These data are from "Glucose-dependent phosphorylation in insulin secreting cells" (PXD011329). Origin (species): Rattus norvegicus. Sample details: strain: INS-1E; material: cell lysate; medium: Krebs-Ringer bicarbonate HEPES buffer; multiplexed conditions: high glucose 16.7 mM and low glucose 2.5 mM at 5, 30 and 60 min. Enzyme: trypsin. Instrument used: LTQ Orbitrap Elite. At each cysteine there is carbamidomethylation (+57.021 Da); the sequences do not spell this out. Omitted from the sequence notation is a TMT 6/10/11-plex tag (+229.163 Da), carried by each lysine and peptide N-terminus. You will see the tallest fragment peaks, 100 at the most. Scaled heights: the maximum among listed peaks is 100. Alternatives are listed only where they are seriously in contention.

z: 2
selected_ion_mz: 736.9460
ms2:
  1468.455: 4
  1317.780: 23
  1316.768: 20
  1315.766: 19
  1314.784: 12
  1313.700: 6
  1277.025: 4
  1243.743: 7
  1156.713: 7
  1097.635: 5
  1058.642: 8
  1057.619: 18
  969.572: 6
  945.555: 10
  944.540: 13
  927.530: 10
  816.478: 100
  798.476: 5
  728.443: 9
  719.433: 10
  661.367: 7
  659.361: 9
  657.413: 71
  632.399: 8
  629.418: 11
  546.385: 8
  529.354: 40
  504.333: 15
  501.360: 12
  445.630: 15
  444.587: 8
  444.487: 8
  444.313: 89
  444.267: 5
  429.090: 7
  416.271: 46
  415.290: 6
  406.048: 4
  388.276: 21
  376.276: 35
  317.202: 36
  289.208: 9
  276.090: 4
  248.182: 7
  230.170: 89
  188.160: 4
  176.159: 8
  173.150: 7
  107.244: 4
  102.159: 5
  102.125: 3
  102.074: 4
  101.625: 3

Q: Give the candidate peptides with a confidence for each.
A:
- SVLQPSQQK (high)

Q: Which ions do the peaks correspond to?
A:
y1	376.276
y2	504.333
y3	632.399
y4	719.433
y5	816.478
y6	944.540
y7	1057.619
b1	317.202
b2	416.271
b3	529.354
b4	657.413
y5-H2O	798.476
a1	289.208
a2	388.276
a3	501.360
a4	629.418
prec-NH3++	728.443
whole tag	230.170

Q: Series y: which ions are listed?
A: y1, y2, y3, y4, y5, y6 and y7.